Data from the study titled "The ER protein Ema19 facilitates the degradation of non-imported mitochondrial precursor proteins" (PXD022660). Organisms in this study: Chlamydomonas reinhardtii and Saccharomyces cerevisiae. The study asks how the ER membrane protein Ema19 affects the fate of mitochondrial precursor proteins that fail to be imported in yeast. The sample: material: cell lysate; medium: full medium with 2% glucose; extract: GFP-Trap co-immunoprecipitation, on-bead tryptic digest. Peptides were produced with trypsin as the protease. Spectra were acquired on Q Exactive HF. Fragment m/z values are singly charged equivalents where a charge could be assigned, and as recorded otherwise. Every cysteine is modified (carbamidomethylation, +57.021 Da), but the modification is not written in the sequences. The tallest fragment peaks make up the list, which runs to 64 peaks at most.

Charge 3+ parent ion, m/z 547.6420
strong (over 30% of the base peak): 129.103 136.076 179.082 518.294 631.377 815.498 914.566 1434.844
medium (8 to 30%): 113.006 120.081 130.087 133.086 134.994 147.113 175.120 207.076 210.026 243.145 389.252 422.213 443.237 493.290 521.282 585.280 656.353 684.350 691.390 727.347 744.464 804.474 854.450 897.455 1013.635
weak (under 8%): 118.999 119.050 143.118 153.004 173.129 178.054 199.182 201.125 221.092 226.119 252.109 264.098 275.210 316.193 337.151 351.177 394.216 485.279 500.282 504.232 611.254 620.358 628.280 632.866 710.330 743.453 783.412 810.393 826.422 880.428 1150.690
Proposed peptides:
  (carb)-YGLNHVVALIENKK [high, 85%]
PTMs: carbamylation on the N-terminus; Chemical formula: C74H121N21O21; Intensity explained: 66%; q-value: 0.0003; Protein: Large ribosomal subunit protein eL8A (RPL8A, P17076); Residues: 134-147; Organism: Saccharomyces cerevisiae
Ion assignments: y1-H2O (129.103), y1-NH3 (130.087), imm. Y (136.076), y1 (147.113), a1 (179.082), b1 (207.076), int. NK (243.145), int. NH (252.109), b2 (264.098), y2 (275.210), y5²⁺ (316.193), int. NHV (351.177), y3 (389.252), int. GLNH (422.213), y4-H2O (500.282), y4 (518.294), b5-NH3 (611.254), b5 (628.280), y5 (631.377), y11²⁺ (632.866), b6-NH3 (710.330), b6 (727.347), y6 (744.464), y7 (815.498), b7 (826.422), b8-NH3 (880.428), b8 (897.455), y8 (914.566), y9 (1013.635), y10 (1150.690), y13 (1434.844)